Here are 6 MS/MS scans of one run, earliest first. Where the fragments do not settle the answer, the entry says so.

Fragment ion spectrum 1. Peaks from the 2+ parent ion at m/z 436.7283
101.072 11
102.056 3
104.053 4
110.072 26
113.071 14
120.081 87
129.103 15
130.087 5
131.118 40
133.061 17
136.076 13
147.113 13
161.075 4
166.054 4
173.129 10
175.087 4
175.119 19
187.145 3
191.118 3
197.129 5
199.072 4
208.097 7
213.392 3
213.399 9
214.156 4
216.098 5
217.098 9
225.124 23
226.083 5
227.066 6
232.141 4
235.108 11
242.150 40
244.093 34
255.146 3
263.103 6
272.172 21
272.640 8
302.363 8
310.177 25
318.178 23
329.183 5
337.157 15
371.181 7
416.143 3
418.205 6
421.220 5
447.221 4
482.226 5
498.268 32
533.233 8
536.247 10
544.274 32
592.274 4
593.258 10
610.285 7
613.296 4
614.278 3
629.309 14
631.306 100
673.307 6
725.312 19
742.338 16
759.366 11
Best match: LQSPEE(me)R
Match confidence: good, 85%
Peak assignments: {"175.119": "y1", "318.178": "y2", "447.221": "y3", "544.274": "y4", "272.640": "y4(2+)", "631.306": "y5", "759.366": "y6", "242.150": "b2", "329.183": "b3", "613.296": "y5-18", "614.278": "y5-17", "742.338": "y6-17", "371.181": "y6-18(2+)", "225.124": "b2-17", "214.156": "a2", "101.072": "immonium Q", "102.056": "immonium E"}

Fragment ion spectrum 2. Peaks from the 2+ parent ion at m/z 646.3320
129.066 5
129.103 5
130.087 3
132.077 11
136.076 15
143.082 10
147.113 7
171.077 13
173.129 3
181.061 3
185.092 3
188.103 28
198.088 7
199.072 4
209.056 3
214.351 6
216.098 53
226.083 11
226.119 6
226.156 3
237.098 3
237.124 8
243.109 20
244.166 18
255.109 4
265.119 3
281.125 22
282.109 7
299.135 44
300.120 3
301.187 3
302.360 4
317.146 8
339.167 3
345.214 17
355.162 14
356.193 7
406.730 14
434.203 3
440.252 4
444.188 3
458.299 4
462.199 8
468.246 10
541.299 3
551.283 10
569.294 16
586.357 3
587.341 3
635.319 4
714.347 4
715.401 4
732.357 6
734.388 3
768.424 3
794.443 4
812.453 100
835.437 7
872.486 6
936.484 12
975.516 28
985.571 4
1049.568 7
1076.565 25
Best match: NTTYPQ(deam)QITPK
Match confidence: tentative, 55%
Other candidates: NTTYPQQ(deam)ITPK - tentative, 45%
The doubt is over which residue is modified.
Peak assignments for the first candidate: {"147.113": "y1", "244.166": "y2", "345.214": "y3", "458.299": "y4", "586.357": "y5", "715.401": "y6", "812.453": "y7", "406.730": "y7(2+)", "975.516": "y8", "1076.565": "y9", "216.098": "b2", "317.146": "b3", "129.103": "y1-18", "130.087": "y1-17", "226.156": "y2-18", "794.443": "y7-18", "198.088": "b2-18", "199.072": "b2-17", "299.135": "b3-18", "300.120": "b3-17", "462.199": "b4-18", "188.103": "a2", "237.124": "internal-TY-28", "265.119": "internal-TY", "355.162": "internal-PQ(deam)Q", "440.252": "internal-QITP", "468.246": "internal-PQ(deam)QI", "569.294": "internal-PQ(deam)QIT", "136.076": "immonium Y"}

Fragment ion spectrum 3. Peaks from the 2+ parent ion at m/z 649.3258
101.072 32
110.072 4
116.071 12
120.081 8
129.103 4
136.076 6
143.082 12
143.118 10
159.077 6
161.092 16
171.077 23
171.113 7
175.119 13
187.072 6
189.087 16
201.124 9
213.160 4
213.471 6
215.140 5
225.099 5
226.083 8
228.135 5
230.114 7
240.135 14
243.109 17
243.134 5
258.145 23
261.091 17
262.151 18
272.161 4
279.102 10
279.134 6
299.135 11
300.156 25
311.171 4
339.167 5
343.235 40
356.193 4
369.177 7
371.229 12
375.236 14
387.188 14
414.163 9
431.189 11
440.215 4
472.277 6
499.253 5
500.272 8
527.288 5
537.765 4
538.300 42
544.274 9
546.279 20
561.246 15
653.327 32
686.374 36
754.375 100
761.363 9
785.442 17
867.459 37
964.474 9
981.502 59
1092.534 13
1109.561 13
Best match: STQNLTDYLSR
Match confidence: firm, 99%
Peak assignments: {"175.119": "y1", "262.151": "y2", "375.236": "y3", "538.300": "y4", "653.327": "y5", "754.375": "y6", "867.459": "y7", "981.502": "y8", "1109.561": "y9", "189.087": "b2", "431.189": "b4", "544.274": "b5", "369.177": "y6-17(2+)", "964.474": "y8-17", "1092.534": "y9-17", "546.279": "y9-18(2+)", "171.077": "b2-18", "299.135": "b3-18", "414.163": "b4-17", "161.092": "a2", "201.124": "internal-LS", "215.140": "internal-LT", "228.135": "internal-NL", "230.114": "internal-TQ", "243.109": "internal-QN", "356.193": "internal-QNL", "101.072": "immonium Q", "136.076": "immonium Y"}

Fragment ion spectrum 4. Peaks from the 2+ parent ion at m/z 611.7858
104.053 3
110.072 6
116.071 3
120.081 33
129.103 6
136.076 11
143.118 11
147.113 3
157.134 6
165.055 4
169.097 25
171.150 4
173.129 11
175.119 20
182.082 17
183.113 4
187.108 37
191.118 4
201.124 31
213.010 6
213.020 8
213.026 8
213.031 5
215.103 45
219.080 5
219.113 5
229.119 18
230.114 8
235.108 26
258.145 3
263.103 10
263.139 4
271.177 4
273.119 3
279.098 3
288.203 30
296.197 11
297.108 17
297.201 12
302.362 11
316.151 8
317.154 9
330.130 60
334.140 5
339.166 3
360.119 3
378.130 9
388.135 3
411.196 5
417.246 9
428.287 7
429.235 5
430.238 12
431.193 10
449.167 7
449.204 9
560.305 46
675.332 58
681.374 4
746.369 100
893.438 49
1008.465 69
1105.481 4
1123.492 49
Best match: unassigned

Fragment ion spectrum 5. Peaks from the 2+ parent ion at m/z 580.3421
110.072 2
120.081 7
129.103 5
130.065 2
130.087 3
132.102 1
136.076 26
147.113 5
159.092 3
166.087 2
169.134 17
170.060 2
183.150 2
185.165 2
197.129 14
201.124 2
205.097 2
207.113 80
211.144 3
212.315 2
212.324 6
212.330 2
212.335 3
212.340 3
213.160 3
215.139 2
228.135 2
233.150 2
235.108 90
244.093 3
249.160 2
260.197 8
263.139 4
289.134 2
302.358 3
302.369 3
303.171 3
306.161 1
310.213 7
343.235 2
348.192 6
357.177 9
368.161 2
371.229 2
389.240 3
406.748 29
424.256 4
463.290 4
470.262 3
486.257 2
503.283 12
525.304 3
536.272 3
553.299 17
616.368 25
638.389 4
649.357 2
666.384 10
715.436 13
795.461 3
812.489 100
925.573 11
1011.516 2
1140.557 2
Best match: AYLPVINELK
Match confidence: firm, 99%
Peak assignments: {"147.113": "y1", "260.197": "y2", "389.240": "y3", "503.283": "y4", "616.368": "y5", "715.436": "y6", "812.489": "y7", "406.748": "y7(2+)", "925.573": "y8", "463.290": "y8(2+)", "235.108": "b2", "348.192": "b3", "129.103": "y1-18", "130.087": "y1-17", "371.229": "y3-18", "486.257": "y4-17", "795.461": "y7-17", "207.113": "a2", "169.134": "internal-PV-28", "183.150": "internal-LP-28", "185.165": "internal-VI-28", "197.129": "internal-PV", "211.144": "internal-LP", "213.160": "internal-VI", "228.135": "internal-IN", "244.093": "internal-NE", "310.213": "internal-LPV", "357.177": "internal-INE", "424.256": "internal-PVIN", "470.262": "internal-INEL", "553.299": "internal-PVINE", "666.384": "internal-PVINEL", "136.076": "immonium Y"}

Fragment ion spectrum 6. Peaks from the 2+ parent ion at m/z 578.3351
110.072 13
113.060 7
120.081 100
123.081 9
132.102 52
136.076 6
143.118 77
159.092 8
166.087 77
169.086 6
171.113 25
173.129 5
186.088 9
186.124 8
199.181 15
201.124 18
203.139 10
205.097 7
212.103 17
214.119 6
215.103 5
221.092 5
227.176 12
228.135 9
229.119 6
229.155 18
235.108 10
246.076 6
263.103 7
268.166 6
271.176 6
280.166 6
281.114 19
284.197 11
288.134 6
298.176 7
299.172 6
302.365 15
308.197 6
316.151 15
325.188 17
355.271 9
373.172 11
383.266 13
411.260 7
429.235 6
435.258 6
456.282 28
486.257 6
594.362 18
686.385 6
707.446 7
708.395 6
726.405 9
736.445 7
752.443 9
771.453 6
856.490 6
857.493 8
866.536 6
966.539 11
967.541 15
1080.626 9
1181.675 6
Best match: ISIDPSLLGGAL
Match confidence: good, 85%
Peak assignments: {"132.102": "y1", "203.139": "y2", "201.124": "b2", "429.235": "b4", "726.405": "b7", "299.172": "y4-18", "708.395": "b7-18", "173.129": "a2"}

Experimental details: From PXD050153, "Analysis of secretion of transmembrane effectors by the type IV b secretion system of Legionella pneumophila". Biological source: Legionella pneumophila. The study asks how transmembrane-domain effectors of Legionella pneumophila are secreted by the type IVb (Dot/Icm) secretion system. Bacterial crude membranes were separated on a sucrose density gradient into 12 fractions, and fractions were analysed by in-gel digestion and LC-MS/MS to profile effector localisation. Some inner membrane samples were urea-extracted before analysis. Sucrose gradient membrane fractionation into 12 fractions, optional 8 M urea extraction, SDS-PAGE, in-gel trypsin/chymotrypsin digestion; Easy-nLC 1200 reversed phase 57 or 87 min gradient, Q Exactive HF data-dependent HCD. Protease for the digest: trypsin. The experiment used HCD for fragmentation.